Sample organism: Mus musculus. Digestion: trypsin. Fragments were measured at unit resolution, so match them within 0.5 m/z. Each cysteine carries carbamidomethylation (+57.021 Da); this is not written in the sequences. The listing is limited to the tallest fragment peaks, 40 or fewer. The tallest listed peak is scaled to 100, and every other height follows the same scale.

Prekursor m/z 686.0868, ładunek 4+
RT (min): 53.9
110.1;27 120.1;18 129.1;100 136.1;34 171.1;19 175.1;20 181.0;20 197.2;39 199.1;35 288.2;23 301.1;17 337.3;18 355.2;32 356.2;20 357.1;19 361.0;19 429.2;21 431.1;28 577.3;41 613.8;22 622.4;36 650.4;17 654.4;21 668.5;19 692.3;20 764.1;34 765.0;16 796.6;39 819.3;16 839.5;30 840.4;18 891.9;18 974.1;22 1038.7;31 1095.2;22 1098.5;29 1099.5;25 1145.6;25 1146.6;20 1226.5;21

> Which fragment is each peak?
175.1 = y1 +R | 288.2 = y2 +L | 577.3 = y4 +CE | 692.3 = y5 +D | 839.5 = y6 +F | 1098.5 = y9 +GSD | 1226.5 = y10 +K | 613.8 = y10^2 | 764.1 = y12^2 +HY | 974.1 = y15^2 +EYQ | 1038.7 = y16^2 +E | 1095.2 = y17^2 +L | 1145.6 = y18^2 +T | 796.6 = y19^3 +P | 355.2 = b3 +KII | 337.3 = b3-H2O | 110.1 = imm. H | 120.1 = imm. F | 136.1 = imm. Y | 840.4 = y6 isotope | 1099.5 = y9 isotope

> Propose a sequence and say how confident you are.
KIIPTLEEYQHYKGSDFDCELR, probability 0.99

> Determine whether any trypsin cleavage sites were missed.
Yes; the enzyme missed 2, after K1 and K13.

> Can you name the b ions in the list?
b3.

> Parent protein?
Isoform 3 of Heterogeneous nuclear ribonucleoprotein K (Hnrnpk, P61979-3), residues 103 to 124 (not unique: other genes encoding it, 2).

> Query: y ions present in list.
y1, y2, y4, y5, y6, y9, y10, y12, y15, y16, y17, y18 and y19.